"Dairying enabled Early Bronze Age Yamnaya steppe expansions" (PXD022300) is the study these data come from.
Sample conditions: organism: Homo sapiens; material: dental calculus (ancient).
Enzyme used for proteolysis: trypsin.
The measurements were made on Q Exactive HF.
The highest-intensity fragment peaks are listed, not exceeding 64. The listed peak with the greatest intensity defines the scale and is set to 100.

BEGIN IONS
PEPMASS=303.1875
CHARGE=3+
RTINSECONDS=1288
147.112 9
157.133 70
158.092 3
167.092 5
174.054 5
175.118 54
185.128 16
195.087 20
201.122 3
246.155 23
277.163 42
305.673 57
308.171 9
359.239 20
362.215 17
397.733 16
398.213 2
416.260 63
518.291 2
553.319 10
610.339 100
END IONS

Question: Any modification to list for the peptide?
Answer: No.

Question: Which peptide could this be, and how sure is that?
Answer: IAIGHIQR [99%]

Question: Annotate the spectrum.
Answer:
- 157.133: a2
- 158.092: y1-NH3
- 167.092: internal GH-CO
- 175.118: y1
- 185.128: b2
- 195.087: internal GH
- 277.163: y4++
- 305.673: y5++
- 308.171: internal IGH
- 362.215: y6++
- 397.733: y7++
- 416.260: y3
- 553.319: y4
- 610.339: y5

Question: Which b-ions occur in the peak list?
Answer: b2.

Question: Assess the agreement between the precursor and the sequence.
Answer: Against the calculated m/z of 303.1873, the error is +0.8 ppm.

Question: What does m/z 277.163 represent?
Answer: m/z 277.163 is identified as y4++, representing the last 4 residues (HIQR), charge 2+.

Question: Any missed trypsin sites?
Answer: None were missed.